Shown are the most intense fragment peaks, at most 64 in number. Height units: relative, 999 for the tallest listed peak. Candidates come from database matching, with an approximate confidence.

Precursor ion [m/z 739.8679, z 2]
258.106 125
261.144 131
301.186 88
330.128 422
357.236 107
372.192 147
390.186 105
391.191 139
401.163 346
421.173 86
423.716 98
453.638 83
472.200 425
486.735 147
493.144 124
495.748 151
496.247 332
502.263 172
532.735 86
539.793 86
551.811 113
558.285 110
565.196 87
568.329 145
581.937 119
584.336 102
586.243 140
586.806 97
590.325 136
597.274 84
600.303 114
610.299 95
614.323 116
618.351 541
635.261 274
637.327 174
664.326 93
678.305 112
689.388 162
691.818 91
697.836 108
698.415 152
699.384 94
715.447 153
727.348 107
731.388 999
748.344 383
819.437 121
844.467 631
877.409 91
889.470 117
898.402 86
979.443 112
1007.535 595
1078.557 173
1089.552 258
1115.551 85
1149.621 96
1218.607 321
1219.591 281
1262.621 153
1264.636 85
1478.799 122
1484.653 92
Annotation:
261.144 y2
390.186 y3
731.388 y6
844.467 y7
1007.535 y8
1078.557 y9
539.793 y9++
1149.621 y10
1264.636 y11
330.128 b3
401.163 b4
472.200 b5
635.261 b6
748.344 b7
495.748 b9++
1089.552 b10
1218.607 b11
486.735 b9-H2O++
258.106 internal DAA
421.173 internal DAAY
Rank 1: DVDAAYLNKVELE
Confidence: 99%
Other contenders: none found
Elemental formula: C65H103N15O24
Theoretical neutral mass: 1477.7300 Da
Precursor error: -5.9 ppm
Bonds covered: 9 of 12
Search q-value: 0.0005
Stretches of unproven order: D1-V2, N8-K9, L12-E13

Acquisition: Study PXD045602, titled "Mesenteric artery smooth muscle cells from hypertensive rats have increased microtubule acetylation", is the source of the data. Taxonomy: Rattus norvegicus. Sample details: material: mesenteric artery; extract: anti-acetylated tubulin immunoprecipitation, trypsin and Glu-C digest. Protease for the digest: trypsin. Data acquired on timsTOF Pro. Processing: isotope clusters collapsed and converted to charge 1; other peaks left as measured.